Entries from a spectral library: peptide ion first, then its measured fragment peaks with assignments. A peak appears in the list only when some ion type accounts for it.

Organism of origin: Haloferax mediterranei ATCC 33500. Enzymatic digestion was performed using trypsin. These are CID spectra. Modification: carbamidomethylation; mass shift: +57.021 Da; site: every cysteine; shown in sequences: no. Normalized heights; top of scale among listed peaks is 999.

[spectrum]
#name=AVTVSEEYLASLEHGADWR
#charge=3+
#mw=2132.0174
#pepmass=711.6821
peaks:
72.080 ... 805 (imm(V));
86.097 ... 251 (imm(L/I));
143.118 ... 999 (a2);
159.090 ... 113 (imm(W));
171.112 ... 899 (b2);
173.128 ... 549 (int(VT-CO));
181.101 ... 76 (y2^2);
201.122 ... 530 (int(VT));
217.083 ... 136 (int(SE));
254.152 ... 465 (b3-H2O);
272.162 ... 387 (b3);
346.123 ... 127 (int(SEE));
353.220 ... 309 (b4-H2O);
361.198 ... 509 (y2);
476.230 ... 85 (y3);
654.974 ... 132 (y17^3);
705.679 ... 255 (precursor-H2O^3);
709.344 ... 101 (y12^2);
741.344 ... 153 (y6);
764.864 ... 83 (y13-H2O^2);
773.864 ... 165 (y13^2);
838.398 ... 142 (y14^2);
881.907 ... 762 (y15^2);
922.913 ... 90 (y16-NH3^2);
931.440 ... 274 (y16^2);
972.959 ... 81 (y17-H2O^2);
981.956 ... 484 (y17^2)
Posterior probability: 0.99